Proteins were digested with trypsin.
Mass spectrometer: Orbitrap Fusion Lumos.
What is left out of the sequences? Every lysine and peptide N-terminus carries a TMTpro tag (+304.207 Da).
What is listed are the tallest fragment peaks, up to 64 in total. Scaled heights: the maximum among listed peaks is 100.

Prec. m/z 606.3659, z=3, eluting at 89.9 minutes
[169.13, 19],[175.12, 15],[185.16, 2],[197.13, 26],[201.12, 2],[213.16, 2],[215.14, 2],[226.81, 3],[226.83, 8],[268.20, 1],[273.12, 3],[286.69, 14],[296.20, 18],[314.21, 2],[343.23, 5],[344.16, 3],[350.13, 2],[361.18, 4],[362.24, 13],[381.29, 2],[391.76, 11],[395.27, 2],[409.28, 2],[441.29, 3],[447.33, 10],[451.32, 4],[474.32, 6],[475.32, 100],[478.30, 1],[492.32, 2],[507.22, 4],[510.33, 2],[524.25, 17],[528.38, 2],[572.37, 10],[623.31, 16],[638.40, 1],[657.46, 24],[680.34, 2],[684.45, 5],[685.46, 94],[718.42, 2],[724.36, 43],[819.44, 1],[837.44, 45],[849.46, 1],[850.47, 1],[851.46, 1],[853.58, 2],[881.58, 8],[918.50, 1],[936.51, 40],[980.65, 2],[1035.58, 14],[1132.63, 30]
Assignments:
- 175.12: y1
- 361.18: y3
- 524.25: y4
- 623.31: y5
- 724.36: y6
- 837.44: y7
- 936.51: y8
- 1035.58: y9
- 1132.63: y10
- 362.24: b1
- 475.32: b2
- 572.37: b3
- 685.46: b4
- 881.58: b6
- 980.65: b7
- 273.12: y2-NH3
- 344.16: y3-NH3
- 507.22: y4-NH3
- 819.44: y7-H2O
- 918.50: y8-H2O
- 447.33: a2
- 657.46: a4
- 853.58: a6
- 169.13: internal-PV-CO
- 185.16: internal-VI-CO
- 197.13: internal-PV
- 201.12: internal-TV
- 213.16: internal-VI
- 215.14: internal-IT
- 296.20: internal-PVV
- 314.21: internal-VIT
- 350.13: internal-YAD
- 409.28: internal-IPVV
- 510.33: internal-PVVIT
Candidate: GLPIPVVITVYADR, secure
Monoisotopic mass: 1816.0783 Da
Intensity explained: 88%
Bond coverage: 12 of 13
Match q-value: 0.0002
Observed mass: 1816.076 Da